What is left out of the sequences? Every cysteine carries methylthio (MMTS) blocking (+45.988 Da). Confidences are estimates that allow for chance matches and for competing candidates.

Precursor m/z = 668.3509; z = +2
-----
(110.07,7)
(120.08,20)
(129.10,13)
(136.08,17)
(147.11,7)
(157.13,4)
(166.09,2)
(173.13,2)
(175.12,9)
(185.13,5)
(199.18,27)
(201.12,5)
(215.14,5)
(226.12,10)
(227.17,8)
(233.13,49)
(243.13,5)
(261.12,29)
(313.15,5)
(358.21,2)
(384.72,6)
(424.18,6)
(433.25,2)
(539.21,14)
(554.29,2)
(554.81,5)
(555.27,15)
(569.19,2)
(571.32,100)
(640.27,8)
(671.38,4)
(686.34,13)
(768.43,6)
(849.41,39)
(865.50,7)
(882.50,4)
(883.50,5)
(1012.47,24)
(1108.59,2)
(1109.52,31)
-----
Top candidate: ILPYYDPAVER, probability 0.99
Modifications: none | Formula: C63H94N14O18 | Precursor error: +0.1 ppm | Share of listed intensity explained: 73% | Bond coverage: 6 of 10 | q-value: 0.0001 | Taxon: Saccharomyces cerevisiae | Neutral mass: 1334.687 Da | Order not fixed by the main ion series: P7-E10
Peak labels:
  571.32 y5+
  233.13 int(PY-CO)
  849.41 y7+
  1109.52 y9+
  261.12 int(PY)
  199.18 a2+
  1012.47 y8+
  136.08 immonium Y
  555.27 y9++
  539.21 int(PYYD)
  686.34 y6+
  175.12 y1+
  227.17 b2+
  424.18 int(PYY)
  554.29 y5-NH3+

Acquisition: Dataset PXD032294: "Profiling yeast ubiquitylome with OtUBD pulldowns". Taxon: Saccharomyces cerevisiae. Sample details: material: whole cell lysate, affinity pulldown eluate; medium: YPD; time: mid-exponential phase. Protease used: trypsin. Measured on Q Exactive.